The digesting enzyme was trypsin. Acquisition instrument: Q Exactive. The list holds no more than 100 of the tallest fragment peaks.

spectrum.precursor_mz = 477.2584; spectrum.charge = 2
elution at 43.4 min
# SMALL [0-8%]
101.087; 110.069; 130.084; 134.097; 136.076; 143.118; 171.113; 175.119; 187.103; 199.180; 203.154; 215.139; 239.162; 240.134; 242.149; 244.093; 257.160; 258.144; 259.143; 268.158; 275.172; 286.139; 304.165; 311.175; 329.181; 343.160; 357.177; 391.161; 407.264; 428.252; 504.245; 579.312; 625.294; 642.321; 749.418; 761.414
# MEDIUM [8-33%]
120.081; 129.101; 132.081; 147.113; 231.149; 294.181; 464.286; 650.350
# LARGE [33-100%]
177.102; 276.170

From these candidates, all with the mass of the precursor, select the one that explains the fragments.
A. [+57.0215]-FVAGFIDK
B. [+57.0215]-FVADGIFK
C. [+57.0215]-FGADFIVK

[+57.0215]-FVADGIFK, listed as B. b and y ions matched to peaks: 5 for A, 8 for B and 2 for C.

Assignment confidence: 90%
Peak labels:
147.113: y1
294.181: y2
407.264: y3
464.286: y4
579.312: y5
650.350: y6
749.418: y7
304.165: b2
129.101: y1-18
130.084: y1-17
642.321: b6-18
177.102: a1
276.170: a2
143.118: int. VA-28
171.113: int. VA
244.093: int. ADG
286.139: int. VAD
343.160: int. VADG
357.177: int. ADGI
120.081: F immonium